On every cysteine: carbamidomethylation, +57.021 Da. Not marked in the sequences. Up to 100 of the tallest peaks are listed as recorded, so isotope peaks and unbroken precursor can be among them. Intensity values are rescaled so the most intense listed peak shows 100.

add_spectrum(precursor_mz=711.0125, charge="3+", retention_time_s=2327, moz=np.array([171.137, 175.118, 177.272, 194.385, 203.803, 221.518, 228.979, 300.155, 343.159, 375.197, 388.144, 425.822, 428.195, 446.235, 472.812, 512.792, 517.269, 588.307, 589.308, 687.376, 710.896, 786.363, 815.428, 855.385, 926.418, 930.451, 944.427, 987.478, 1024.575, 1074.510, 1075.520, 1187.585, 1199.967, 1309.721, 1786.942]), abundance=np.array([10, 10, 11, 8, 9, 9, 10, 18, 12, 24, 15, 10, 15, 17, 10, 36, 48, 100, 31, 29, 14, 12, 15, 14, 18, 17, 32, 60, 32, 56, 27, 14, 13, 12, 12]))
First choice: QVDIAGSDSALSGDQVAAAAER
Confidence: 0.99
Modified residues: none
Intensity explained: 73%
Backbone bonds with an ion: 13 of 21
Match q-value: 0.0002
Order not fixed by the main ion series: Q1-D3, I4-D8, S9-A10, A20-E21
Fragment annotation: 175.118 [y(1)], 300.155 [int(DIA)], 343.159 [b(3)], 375.197 [y(3)], 388.144 [int(SGDQ)], 446.235 [y(4)], 517.269 [y(5)], 588.307 [y(6)], 589.308 [y(6) 13C], 687.376 [y(7)], 786.363 [b(8)], 815.428 [y(8)], 855.385 [b(9)-H2O], 926.418 [b(10)-H2O], 930.451 [y(9)], 944.427 [b(10)], 987.478 [y(10)], 1074.510 [y(11)], 1075.520 [y(11) 13C], 1187.585 [y(12)]

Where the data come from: Sample from Mycolicibacterium smegmatis. Sample conditions: material: cells; genotype: wild type (untagged); time: stationary phase (24 h); medium: Middlebrook 7H9 with 0.2% glycerol and 0.05% Tween 80; extract: anti-FLAG immunoprecipitation eluate. Proteolysis: trypsin. Data were collected with HCD fragmentation on Orbitrap Fusion Lumos.